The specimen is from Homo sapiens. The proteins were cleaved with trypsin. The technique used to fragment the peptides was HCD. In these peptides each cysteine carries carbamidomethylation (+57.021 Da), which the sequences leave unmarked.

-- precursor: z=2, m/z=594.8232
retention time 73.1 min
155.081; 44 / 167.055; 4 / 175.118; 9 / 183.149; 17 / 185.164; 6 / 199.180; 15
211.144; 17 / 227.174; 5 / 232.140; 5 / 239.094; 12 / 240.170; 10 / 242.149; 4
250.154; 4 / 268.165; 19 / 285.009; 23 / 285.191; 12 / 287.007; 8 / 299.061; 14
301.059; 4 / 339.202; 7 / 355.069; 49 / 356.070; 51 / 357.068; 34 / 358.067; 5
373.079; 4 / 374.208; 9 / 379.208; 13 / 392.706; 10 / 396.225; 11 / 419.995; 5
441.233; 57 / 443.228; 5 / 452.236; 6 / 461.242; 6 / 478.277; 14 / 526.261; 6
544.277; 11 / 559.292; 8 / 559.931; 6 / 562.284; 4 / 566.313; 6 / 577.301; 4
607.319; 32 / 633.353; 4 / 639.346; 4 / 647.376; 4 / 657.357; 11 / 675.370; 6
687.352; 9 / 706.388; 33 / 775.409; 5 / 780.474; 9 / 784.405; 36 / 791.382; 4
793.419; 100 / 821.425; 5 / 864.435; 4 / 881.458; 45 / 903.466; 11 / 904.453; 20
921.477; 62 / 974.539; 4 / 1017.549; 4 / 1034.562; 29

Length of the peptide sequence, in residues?
11 amino acid residues.

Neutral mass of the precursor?
The m/z less the proton mass (1.00728), all multiplied by 2, is 1187.632 Da.

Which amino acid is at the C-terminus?
Arginine, symbol R.

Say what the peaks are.
175.118 -> y1; 232.140 -> y2; 379.208 -> y3; 478.277 -> y4; 607.319 -> y5; 706.388 -> y6; 793.419 -> y7; 921.477 -> y8; 461.242 -> y8++; 1034.562 -> y9; 566.313 -> y10++; 155.081 -> b2; 268.165 -> b3; 396.225 -> b4; 775.409 -> y7-H2O; 903.466 -> y8-H2O; 904.453 -> y8-NH3; 452.236 -> y8-H2O++; 250.154 -> b3-H2O; 240.170 -> a3; 183.149 -> internal-PL-CO; 211.144 -> internal-PL; 242.149 -> internal-LQ; 339.202 -> internal-PLQ

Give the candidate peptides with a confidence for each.
GPLQSVQ(deam)VFGR, 99%

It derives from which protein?
Small ribosomal subunit protein uS9 (RPS16, P62249), residues 5 to 15.

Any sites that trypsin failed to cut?
None present.

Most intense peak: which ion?
What appears at m/z 793.419 is y7, namely the last 7 residues (SVQVFGR), charge 1+.